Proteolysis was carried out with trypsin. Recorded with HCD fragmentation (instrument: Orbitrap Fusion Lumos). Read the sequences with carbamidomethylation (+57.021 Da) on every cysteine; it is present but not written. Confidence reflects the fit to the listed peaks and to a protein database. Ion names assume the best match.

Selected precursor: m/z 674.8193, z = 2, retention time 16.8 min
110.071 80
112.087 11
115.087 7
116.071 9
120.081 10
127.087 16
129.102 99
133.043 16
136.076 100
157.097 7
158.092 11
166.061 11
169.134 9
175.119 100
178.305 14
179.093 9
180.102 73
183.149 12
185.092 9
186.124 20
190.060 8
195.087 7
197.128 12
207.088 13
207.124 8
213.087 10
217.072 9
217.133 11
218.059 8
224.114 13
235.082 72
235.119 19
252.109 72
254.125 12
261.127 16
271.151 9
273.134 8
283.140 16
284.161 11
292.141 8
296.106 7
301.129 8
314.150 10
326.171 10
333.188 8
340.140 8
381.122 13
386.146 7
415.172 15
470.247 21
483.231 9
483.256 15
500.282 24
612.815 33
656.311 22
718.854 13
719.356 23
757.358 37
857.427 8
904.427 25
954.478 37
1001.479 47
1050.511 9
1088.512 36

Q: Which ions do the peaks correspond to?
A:
110.071	imm H
112.087	imm R-NH3
120.081	imm F
158.092	y1-NH3
175.119	y1
197.128	b2-CH4SO
261.127	b2
284.161	b3-CH4SO
333.188	y3
470.247	y4
656.311	y6
757.358	y7
904.427	y8
1001.479	y9
1088.512	y10

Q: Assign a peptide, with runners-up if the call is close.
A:
* LM(+15.99)SPFTGEHSAR, 99%

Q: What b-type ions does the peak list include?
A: b2.

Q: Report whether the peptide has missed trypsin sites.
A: No missed sites.